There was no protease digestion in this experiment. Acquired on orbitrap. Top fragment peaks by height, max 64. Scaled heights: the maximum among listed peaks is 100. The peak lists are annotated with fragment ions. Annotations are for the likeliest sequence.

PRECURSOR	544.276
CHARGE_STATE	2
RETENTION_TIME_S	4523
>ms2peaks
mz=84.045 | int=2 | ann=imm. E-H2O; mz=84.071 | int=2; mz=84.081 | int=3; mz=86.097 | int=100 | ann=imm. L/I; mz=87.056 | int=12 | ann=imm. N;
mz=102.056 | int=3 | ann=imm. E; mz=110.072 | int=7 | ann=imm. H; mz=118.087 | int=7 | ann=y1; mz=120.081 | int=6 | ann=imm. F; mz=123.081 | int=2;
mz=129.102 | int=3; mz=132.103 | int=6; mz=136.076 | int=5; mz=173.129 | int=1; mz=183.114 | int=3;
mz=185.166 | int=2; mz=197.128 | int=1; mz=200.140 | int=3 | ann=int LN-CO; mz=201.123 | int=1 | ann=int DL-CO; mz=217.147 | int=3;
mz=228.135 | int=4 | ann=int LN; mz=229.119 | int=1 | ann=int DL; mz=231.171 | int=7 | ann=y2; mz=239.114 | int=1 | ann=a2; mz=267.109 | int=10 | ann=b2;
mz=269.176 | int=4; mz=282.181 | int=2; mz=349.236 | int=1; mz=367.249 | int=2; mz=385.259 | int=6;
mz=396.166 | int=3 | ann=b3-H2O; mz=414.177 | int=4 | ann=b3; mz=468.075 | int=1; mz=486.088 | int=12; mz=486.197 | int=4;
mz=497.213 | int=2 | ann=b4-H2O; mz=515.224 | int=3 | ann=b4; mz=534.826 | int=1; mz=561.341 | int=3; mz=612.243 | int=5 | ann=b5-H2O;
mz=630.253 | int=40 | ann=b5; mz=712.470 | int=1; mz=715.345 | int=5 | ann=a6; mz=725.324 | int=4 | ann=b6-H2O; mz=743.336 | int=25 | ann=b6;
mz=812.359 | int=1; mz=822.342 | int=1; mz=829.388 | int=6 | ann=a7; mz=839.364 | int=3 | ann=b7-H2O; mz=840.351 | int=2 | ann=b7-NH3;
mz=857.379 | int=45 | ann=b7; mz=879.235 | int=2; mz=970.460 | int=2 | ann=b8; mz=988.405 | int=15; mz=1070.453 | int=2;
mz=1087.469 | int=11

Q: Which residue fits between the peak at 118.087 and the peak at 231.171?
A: A residue mass of 113.084, that of leucine or isoleucine (L/I), matches the observed gap of 113.084.

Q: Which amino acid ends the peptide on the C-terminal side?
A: V, that is, valine.

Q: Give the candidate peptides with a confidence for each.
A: HEFTDLNLV [99%]

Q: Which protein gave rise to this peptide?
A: Cytohesin-1 (CYTH1, Q15438), residues 134 to 142 (not unique: other genes encoding it, 1).

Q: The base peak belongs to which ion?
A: The peak at m/z 86.097 belongs to imm. L/I, i.e. the immonium ion of leucine or isoleucine.

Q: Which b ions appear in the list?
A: b2, b3, b4, b5, b6, b7 and b8.

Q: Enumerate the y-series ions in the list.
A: y1 and y2.